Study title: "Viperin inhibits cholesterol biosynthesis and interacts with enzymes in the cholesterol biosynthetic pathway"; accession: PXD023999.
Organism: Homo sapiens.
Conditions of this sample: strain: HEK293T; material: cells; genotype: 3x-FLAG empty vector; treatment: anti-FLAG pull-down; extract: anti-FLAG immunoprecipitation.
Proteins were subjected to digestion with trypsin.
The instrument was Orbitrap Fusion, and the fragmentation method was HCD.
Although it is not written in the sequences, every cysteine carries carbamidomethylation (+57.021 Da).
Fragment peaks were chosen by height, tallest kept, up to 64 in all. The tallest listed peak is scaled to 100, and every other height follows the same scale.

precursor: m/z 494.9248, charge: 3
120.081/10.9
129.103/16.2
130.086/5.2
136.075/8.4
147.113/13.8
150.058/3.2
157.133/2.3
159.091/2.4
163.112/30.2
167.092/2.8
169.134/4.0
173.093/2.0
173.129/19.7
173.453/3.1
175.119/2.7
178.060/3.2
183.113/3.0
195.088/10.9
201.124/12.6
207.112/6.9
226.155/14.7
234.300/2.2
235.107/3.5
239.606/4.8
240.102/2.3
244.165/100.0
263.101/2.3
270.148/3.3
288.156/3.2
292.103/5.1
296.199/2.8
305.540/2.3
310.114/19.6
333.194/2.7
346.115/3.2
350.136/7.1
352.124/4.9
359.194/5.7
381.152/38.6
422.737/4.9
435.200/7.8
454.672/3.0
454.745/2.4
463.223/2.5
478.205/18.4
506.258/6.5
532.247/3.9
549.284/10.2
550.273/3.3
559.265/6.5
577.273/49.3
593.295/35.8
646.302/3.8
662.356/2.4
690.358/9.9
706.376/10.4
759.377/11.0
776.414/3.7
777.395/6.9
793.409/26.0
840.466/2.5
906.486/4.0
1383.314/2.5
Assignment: GHDAPVLSLSFDPK
Probability correct: 0.99
Modifications: none; Calculated monoisotopic mass: 1481.7514 Da; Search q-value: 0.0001; Source protein: WD repeat and HMG-box DNA-binding protein 1 (WDHD1, O75717); Protein positions: 134-147; Residues whose order the peaks leave open: G1-H2
Peak labels: imm. F = 120.081, y1-H2O+ = 129.103, y1-NH3+ = 130.086, y1+ = 147.113, a2+ = 167.092, int(LS-CO) = 173.129, int(LS-H2O) = 183.113, b2+ = 195.088, int(LS) = 201.124, int(SF-CO) = 207.112, y2-H2O+ = 226.155, int(SF) = 235.107, b5++ = 239.606, y2+ = 244.165, int(FD) = 263.101, int(SLS) = 288.156, b3-H2O+ = 292.103, b3+ = 310.114, int(SFD) = 350.136, y3+ = 359.194, b4+ = 381.152, b5+ = 478.205, y4+ = 506.258, b6-H2O+ = 559.265, b6+ = 577.273, y5+ = 593.295, b7+ = 690.358, y6+ = 706.376, b8-H2O+ = 759.377, b8+ = 777.395, y7+ = 793.409, y8+ = 906.486